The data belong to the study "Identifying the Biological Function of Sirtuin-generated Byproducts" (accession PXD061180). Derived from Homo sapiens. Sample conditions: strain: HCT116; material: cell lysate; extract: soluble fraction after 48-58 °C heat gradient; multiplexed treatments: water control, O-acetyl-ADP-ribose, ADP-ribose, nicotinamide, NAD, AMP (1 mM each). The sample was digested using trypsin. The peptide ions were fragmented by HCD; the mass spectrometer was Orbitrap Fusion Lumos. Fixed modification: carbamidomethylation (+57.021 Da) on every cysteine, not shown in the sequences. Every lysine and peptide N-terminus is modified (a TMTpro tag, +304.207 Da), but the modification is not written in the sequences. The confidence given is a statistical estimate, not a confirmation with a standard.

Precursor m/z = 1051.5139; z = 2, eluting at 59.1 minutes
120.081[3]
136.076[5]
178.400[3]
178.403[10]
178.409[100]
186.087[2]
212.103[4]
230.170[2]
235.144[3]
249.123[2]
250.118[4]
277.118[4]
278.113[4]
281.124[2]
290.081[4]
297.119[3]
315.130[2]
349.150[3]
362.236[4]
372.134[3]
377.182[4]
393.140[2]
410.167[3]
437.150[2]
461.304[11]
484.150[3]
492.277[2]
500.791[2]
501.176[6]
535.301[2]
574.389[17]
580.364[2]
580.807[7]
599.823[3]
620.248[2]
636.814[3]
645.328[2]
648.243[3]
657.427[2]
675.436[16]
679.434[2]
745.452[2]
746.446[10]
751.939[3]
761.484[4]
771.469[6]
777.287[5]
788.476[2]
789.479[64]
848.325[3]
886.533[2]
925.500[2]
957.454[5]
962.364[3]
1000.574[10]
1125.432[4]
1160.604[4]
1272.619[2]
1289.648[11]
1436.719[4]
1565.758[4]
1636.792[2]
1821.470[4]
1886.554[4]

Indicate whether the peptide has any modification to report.
No.

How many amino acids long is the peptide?
16 residues long.

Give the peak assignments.
imm(F)	120.081
imm(Y)	136.076
internal EAN-H2O	297.119
internal EAN	315.130
internal ANY	349.150
b1	362.236
internal PNC	372.134
internal NYV	377.182
internal CEF	437.150
b2	461.304
internal PNCE	501.176
b3	574.389
internal PNCEF	648.243
b4-H2O	657.427
b4	675.436
a5	761.484
b5-H2O	771.469
internal PNCEFE	777.287
b5	789.479
b6	886.533
b7	1000.574
b8	1160.604
b9-NH3	1272.619
b9	1289.648
b10	1436.719
b11	1565.758
b12	1636.792

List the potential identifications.
GVLTNPNCEFEANYVA (confidence 0.99)

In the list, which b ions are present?
b1, b2, b3, b4, b5, b6, b7, b8, b9, b10, b11 and b12.

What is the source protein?
Protein O-GlcNAcase (OGA, O60502), residues 309 to 324.